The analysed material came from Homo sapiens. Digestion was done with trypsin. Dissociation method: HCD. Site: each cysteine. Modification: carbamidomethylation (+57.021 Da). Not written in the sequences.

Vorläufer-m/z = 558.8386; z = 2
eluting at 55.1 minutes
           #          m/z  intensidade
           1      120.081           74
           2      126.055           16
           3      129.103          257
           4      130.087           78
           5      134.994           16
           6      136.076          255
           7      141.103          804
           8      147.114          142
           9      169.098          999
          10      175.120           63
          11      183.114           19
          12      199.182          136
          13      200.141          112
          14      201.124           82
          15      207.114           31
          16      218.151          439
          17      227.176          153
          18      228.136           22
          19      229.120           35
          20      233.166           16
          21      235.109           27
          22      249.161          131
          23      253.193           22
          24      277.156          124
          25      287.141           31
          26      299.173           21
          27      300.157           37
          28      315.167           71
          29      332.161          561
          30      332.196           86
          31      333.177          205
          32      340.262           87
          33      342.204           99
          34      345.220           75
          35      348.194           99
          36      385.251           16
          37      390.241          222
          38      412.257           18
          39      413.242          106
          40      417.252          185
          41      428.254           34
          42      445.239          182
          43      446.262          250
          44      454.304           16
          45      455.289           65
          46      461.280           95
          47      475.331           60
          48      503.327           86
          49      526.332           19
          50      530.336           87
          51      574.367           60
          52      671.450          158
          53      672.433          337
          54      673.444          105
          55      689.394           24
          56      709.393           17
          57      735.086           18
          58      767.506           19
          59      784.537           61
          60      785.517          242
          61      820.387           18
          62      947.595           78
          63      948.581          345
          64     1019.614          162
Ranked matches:
  PAYLLILN(deam)AK, 0.99
PTMs: deamidation on N8
Molecular formula: C54H89N11O14
Matched intensity: 81%
Protein match: Retinoid isomerohydrolase (RPE65, Q16518)
Measured neutral mass: 1115.663 Da
Order not shown by the fragments: none
Peak annotations:
ion	m/z
y1-H2O	129.103
y1-NH3	130.087
immonium Y	136.076
a2	141.103
y1	147.114
b2	169.098
int(LL-CO)	199.182
y2-H2O	200.141
y2-NH3	201.124
int(AY-CO)	207.114
y2	218.151
int(LL)	227.176
int(LN(deam))	229.120
int(AY)	235.109
int(YL-CO)	249.161
int(YL)	277.156
int(LN(deam)A)	300.157
y3-H2O	315.167
b3	332.161
y3	333.177
int(LLI)	340.262
int(ILN(deam))	342.204
int(AYL)	348.194
int(YLL)	390.241
int(ILN(deam)A)	413.242
y4-H2O	428.254
y4	446.262
int(LILN(deam))	455.289
int(AYLL)	461.280
int(YLLI)	503.327
y6	672.433
y7	785.517
y8	948.581
y9	1019.614